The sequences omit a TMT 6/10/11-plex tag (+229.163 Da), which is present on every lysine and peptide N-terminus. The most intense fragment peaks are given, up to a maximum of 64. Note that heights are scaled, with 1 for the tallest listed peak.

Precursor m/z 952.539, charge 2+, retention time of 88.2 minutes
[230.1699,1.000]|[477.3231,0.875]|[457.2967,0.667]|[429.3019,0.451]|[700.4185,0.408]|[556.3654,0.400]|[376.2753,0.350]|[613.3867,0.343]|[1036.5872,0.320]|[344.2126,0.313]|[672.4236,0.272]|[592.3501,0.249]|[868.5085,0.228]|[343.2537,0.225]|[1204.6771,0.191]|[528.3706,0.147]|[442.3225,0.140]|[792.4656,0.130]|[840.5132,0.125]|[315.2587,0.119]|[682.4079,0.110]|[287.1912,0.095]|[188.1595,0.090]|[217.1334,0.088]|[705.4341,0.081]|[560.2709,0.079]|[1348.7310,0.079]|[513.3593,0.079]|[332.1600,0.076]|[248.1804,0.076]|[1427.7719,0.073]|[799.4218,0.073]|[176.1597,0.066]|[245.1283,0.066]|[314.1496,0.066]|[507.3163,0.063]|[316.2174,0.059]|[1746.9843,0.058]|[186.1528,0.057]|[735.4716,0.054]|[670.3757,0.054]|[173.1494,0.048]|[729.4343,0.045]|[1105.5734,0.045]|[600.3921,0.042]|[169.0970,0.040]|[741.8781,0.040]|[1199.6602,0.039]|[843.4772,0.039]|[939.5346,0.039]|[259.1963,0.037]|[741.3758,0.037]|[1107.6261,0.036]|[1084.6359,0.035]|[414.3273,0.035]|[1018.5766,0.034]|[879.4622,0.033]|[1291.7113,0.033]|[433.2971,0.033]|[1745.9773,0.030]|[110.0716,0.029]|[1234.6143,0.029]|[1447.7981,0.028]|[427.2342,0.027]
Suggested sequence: GGLVGSPAPFSIDTK (99%)
Modified residues: only the fixed ones
Theoretical neutral mass: 1903.0821 Da
Matched intensity: 82%
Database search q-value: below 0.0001
Protein: Filamin C (FLNC, A0A3Q2HZB0)
Residues: 1272-1286
Fragment assignments:
230.1699,intact tag
477.3231,y2
457.2967,b3
429.3019,a3
700.4185,b6
556.3654,b4
376.2753,y1
613.3867,b5
1036.5872,y7
344.2126,b2
672.4236,a6
592.3501,y3
868.5085,b8
1204.6771,y9
528.3706,a4
792.4656,y5
840.5132,a8
682.4079,b6-H2O
287.1912,b1
217.1334,internal PF-CO
705.4341,y4
560.2709,internal PFSID
1348.7310,y11
332.1600,internal PFS
1427.7719,b13
245.1283,internal PF
314.1496,internal PFS-H2O
316.2174,a2
169.0970,internal PA
1199.6602,b11
939.5346,y6
259.1963,a1
1107.6261,y8
1018.5766,y7-H2O
1291.7113,y10
1447.7981,y12
Likely interfering peptide: LVASENFDEYMK, 2+, precursor 952.49. Ions: b2 442.3225, y2 507.3163, b3 513.3593, b4 600.3921, y3 670.3757, b5 729.4343, y4 799.4218, b6 843.4772, b8 1105.5734, b9 1234.6143

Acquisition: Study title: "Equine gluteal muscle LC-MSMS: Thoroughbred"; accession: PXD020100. This one is from Equus caballus. Sample conditions: strain: Thoroughbred; material: gluteus medius muscle; mixed groups: 5 RER-susceptible and 5 control horses in one TMT11 multiplex. Digestion was done with trypsin. The spectra were recorded on Q Exactive HF.